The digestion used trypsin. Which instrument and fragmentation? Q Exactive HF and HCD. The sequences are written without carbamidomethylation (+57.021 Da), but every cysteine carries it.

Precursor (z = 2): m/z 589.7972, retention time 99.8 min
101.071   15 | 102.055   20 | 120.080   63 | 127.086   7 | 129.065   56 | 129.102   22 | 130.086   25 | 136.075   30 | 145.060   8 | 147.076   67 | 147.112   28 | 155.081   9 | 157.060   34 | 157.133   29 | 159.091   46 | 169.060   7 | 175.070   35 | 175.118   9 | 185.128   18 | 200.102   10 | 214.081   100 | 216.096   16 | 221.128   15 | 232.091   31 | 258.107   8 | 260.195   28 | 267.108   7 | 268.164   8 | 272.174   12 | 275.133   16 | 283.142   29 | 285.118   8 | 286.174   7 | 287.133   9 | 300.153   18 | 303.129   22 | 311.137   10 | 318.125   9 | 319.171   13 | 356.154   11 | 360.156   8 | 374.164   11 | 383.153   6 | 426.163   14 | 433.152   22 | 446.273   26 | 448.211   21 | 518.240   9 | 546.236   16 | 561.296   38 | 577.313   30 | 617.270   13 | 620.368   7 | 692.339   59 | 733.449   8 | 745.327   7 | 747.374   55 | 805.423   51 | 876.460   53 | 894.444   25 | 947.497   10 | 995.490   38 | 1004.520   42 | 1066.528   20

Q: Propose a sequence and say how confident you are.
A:
#1 SSGAAIDMWIK [high]

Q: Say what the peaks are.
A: 101.071 int GA-CO, 129.065 int GA, 129.102 y1-H2O, 130.086 y1-NH3, 145.060 int SG, 147.076 a2, 147.112 y1, 157.060 b2-H2O, 159.091 imm W, 175.070 b2, 200.102 int GAA, 214.081 b3-H2O, 216.096 int SGA, 232.091 b3, 260.195 y2, 275.133 a4, 285.118 b4-H2O, 287.133 int SGAA, 300.153 int AID, 303.129 b4, 318.125 int MW, 356.154 b5-H2O, 360.156 int IDM, 374.164 b5, 433.152 int DMW, 446.273 y3, 546.236 int IDMW, 577.313 y4, 692.339 y5, 805.423 y6, 876.460 y7, 947.497 y8, 1004.520 y9
Another precursor seems to contribute: IATFWIESGR (2+, m/z 590.31): 175.118 y1, 185.128 b2, 286.174 b3, 319.171 y3, 448.211 y4, 561.296 y5, 747.374 y6, 894.444 y7, 995.490 y8, 1066.528 y9